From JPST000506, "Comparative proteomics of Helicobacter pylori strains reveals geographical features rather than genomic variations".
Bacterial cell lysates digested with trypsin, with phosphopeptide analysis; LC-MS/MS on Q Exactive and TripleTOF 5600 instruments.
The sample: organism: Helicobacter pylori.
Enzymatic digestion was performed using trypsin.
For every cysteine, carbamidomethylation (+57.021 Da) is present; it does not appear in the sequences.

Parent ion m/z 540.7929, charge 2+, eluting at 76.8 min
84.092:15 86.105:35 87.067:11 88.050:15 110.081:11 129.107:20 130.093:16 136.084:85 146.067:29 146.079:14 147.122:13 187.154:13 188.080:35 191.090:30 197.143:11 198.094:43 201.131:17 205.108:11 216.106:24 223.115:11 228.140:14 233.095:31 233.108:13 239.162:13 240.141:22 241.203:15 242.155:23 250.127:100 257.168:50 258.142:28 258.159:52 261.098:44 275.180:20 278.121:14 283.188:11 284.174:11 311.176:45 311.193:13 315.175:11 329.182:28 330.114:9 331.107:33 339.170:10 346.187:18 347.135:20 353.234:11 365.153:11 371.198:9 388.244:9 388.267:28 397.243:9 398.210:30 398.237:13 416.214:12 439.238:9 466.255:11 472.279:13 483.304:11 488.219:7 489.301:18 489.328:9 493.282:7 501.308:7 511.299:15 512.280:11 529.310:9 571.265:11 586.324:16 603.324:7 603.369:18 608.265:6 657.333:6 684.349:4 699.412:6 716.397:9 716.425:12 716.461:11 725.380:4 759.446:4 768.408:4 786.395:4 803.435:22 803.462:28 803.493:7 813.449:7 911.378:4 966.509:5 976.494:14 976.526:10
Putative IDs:
1. NYSLNTLQK	90%
Mods: none
Share of listed intensity explained: 9%
Bonds covered: 4 of 8
Species: Helicobacter pylori
Fragment annotation:
- y2-NH3, 258.142
- b3-H2O, 347.135
- y4-NH3, 472.279
- y4, 489.301
- y5-NH3, 586.324
- y6-NH3, 699.412
- y6, 716.425
- y7, 803.462
- y8, 966.509